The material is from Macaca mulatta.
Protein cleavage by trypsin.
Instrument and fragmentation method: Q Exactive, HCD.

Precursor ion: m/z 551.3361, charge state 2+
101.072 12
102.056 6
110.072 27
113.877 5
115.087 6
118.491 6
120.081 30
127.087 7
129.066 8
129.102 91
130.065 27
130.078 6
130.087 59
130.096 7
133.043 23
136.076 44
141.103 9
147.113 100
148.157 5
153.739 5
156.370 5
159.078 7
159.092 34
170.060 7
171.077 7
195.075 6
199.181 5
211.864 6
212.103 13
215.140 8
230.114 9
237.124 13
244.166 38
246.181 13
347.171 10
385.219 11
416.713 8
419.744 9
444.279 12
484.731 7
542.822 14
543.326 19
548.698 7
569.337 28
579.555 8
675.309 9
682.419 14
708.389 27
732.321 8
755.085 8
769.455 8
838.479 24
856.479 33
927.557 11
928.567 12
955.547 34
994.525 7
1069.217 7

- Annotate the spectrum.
  147.113 y1 +K, 246.181 y2 +V, 385.219 b3 +RID, 569.337 b5 +IA, 682.419 b6 +L, 769.455 b7 +S, 856.479 b8 +S, 955.547 b9 +V, 129.102 y1-H2O, 130.087 y1-NH3, 927.557 y9-H2O, 838.479 b8-H2O, 419.744 b8-H2O 2+, 542.822 precursor-NH3 2+, 928.567 y9-H2O isotope

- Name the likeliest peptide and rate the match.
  {"RIDIALSSVK": "99%"}

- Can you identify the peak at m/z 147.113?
  The peak at m/z 147.113 is y1: the last residue (K), charge 1+.

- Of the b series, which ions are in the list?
  b3, b5, b6, b7, b8 and b9.

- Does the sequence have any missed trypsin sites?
  Missed after R1; count 1.

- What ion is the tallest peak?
  The peak at m/z 147.113 belongs to y1, i.e. the last residue (K), charge 1+.